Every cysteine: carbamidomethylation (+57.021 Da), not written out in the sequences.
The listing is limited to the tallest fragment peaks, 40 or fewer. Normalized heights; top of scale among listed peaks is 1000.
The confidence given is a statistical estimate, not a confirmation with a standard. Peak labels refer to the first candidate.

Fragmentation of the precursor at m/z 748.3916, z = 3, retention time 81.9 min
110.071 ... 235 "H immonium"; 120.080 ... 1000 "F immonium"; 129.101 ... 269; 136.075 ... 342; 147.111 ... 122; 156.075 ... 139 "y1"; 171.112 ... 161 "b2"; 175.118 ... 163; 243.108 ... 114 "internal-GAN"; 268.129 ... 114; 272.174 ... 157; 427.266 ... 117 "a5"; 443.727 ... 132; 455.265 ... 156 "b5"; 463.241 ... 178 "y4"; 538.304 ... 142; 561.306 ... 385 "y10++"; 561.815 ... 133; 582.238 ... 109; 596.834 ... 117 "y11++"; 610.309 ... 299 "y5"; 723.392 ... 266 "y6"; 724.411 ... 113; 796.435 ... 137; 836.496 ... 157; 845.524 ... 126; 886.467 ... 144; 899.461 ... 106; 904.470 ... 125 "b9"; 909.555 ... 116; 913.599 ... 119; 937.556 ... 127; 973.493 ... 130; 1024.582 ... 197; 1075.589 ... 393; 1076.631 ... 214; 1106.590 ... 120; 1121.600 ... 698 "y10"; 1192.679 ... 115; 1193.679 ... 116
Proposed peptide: IGANVSNFTFAPSTIIFHLGH (confidence 90%)
Mods: none | Elemental formula: C105H155N27O28 | Calculated mass: 2242.1535 Da | Error: -0.2 ppm | Intensity explained: 49% | Bonds covered: 9 of 20 | Protein match: Dolichyl-diphosphooligosaccharide--protein glycosyltransferase subunit 2 (RPN2, P04844) | Position in protein: 563-583 | Taxon: Homo sapiens | Precursor neutral mass: 2242.153 Da | Residues whose order the peaks leave open: I1-G2, A3-V5, S6-T9, P12-I15, H18-G20

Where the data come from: The sample material stems from Homo sapiens. Precursor fragmentation: HCD.